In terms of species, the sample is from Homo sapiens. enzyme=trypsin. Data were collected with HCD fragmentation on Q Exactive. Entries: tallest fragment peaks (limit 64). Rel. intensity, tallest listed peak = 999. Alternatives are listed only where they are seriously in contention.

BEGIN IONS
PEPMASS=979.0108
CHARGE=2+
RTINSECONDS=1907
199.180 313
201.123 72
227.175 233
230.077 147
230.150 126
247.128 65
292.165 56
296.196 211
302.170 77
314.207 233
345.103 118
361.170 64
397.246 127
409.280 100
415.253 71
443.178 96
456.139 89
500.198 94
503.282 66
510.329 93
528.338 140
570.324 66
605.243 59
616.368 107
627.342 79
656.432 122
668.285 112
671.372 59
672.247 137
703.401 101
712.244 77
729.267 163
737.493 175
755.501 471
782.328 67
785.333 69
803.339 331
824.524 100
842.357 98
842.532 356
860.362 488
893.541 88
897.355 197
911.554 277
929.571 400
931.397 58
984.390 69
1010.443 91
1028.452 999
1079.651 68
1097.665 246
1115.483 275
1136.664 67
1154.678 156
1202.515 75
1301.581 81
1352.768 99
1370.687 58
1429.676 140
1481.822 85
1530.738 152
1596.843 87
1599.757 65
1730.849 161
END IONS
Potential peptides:
  LLSLTKVSSPAGPTEDNDL	99%
Mods: none | Precursor error: +1.0 ppm | Cleavages seen: 15 of 18 | Source protein: Partner and localizer of BRCA2 (PALB2, Q86YC2) | Taxon: Homo sapiens | Cleavage: one end was not made by the enzyme | Stretches of unproven order: P13-T14, D18-L19
Peak assignments:
247.128  y_2
361.170  y_3
605.243  y_5
803.339  y_7
860.362  y_8
931.397  y_9
1028.452  y_10
1115.483  y_11
1202.515  y_12
1301.581  y_13
1429.676  y_14
1530.738  y_15
1730.849  y_17
227.175  b_2
314.207  b_3
528.338  b_5
656.432  b_6
755.501  b_7
842.532  b_8
929.571  b_9
1097.665  b_11
1154.678  b_12
1352.768  b_14
1481.822  b_15
1596.843  b_16
785.333  y_7-H2O
842.357  y_8-H2O
1010.443  y_10-H2O
296.196  b_3-H2O
409.280  b_4-H2O
510.329  b_5-H2O
737.493  b_7-H2O
824.524  b_8-H2O
911.554  b_9-H2O
1079.651  b_11-H2O
1136.664  b_12-H2O
199.180  a_2
201.123  internal-LS
230.077  internal-DN
230.150  internal-TK
302.170  internal-SLT
345.103  internal-DND
415.253  internal-LSLT
443.178  internal-PTED
672.247  internal-PTEDND